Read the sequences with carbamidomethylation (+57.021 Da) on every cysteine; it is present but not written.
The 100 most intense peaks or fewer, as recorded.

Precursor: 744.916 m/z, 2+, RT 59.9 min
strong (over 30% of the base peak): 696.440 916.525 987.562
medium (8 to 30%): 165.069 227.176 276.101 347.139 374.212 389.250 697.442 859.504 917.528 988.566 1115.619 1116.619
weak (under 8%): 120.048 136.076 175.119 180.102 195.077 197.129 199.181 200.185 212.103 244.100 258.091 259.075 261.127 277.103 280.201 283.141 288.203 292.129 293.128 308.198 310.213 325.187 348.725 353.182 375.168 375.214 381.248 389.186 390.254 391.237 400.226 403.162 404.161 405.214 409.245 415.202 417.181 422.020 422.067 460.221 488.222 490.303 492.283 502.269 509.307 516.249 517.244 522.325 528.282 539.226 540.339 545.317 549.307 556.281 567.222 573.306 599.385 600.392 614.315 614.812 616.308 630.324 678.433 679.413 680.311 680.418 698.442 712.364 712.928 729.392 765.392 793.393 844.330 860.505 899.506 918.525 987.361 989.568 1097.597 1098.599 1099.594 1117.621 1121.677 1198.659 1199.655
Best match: ILM[Oxidation]QAGYPPITIR
How sure: 99%
Lower-ranked matches: none in contention
Chemical formula: C68H113N17O18S
Monoisotopic mass: 1487.8170 Da
Protein: Protein adenylyltransferase FICD (FICD, Q9BVA6)
Position in protein: 380-392
Observed mass: 1487.817 Da
Annotated peaks: 136.076 -> imm Y | 175.119 -> y1 | 199.181 -> a2 | 200.185 -> a2 iso1 | 227.176 -> b2 | 261.127 -> internal LM[Oxidation] | 276.101 -> internal M[Oxidation]Q | 277.103 -> internal M[Oxidation]Q iso1 | 288.203 -> y2 | 292.129 -> internal AGY | 308.198 -> internal PPI | 310.213 -> b3-CH4SO | 347.139 -> internal M[Oxidation]QA | 348.725 -> y6^2 | 374.212 -> b3 | 375.214 -> b3 iso1 | 389.186 -> internal LM[Oxidation]Q | 389.250 -> y3 | 390.254 -> y3 iso1 | 404.161 -> internal M[Oxidation]QAG | 409.245 -> internal PPIT | 460.221 -> internal LM[Oxidation]QA | 502.269 -> b4 | 509.307 -> b5-CH4SO | 522.325 -> internal PPITI | 549.307 -> y10-H2O^2 | 556.281 -> b5-NH3 | 573.306 -> b5 | 599.385 -> y5 | 600.392 -> y5 iso1 | 630.324 -> b6 | 678.433 -> y6-H2O | 679.413 -> y6-NH3 | 680.418 -> y6-NH3 iso1 | 696.440 -> y6 | 697.442 -> y6 iso1 | 698.442 -> y6 iso2 | 729.392 -> b7-CH4SO | 765.392 -> a7 | 793.393 -> b7 | 859.504 -> y7 | 860.505 -> y7 iso1 | 899.506 -> y8-NH3 | 916.525 -> y8 | 917.528 -> y8 iso1 | 918.525 -> y8 iso2 | 987.562 -> y9 | 988.566 -> y9 iso1 | 989.568 -> y9 iso2 | 1098.599 -> y10-NH3 | 1099.594 -> y10-NH3 iso1 | 1115.619 -> y10 | 1116.619 -> y10 iso1 | 1117.621 -> y10 iso2 | 1198.659 -> y11-CH4SO | 1199.655 -> y11-CH4SO iso1

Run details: Species: Homo sapiens. HEK cell lysates AMPylated in vitro with HYPE variants and alkyne ATP probe, enrichment and tryptic digestion, LC-MS/MS on a Q Exactive. Sample conditions: method: LC-MS/MS Q Exactive. Fragmentation was done with HCD.